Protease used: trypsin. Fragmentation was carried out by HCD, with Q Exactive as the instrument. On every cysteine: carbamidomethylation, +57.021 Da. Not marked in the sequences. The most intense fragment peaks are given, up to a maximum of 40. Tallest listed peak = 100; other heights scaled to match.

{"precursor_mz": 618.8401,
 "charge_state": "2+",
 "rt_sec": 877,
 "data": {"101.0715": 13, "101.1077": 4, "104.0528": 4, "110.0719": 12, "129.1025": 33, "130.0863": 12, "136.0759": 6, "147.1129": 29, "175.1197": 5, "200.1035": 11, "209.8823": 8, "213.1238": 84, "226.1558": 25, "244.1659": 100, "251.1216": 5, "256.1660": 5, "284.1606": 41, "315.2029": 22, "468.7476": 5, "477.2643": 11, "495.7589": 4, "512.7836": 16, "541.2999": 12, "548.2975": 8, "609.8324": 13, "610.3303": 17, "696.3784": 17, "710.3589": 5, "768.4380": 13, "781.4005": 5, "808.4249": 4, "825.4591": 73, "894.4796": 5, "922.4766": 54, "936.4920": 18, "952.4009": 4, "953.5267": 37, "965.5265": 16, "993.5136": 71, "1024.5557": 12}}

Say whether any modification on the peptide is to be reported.
Yes. Modification list: formylation on the N-terminus.

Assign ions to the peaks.
147.11: y1+, 244.17: y2+, 315.20: y3+, 541.30: y5+, 768.44: y7+, 825.46: y8+, 953.53: y9+, 477.26: y9++, 1024.56: y10+, 512.78: y10++, 548.30: y11++, 213.12: b2+, 284.16: b3+, 696.38: b7+, 922.48: b9+, 993.51: b10+, 129.10: y1-H2O+, 130.09: y1-NH3+, 226.16: y2-H2O+, 808.42: y8-NH3+, 936.49: y9-NH3+, 468.75: y9-NH3++, 256.17: a3+, 894.48: a9+, 609.83: parent-H2O++, 610.33: parent-NH3++, 200.10: int. AQ, 101.07: immonium Q, 101.11: immonium K

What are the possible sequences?
(+27.99)-LAAQGARPEAPK
Est. probability: 0.90

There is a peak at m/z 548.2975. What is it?
The peak at m/z 548.2975 is y11++: the last 11 residues (AAQGARPEAPK), charge 2+.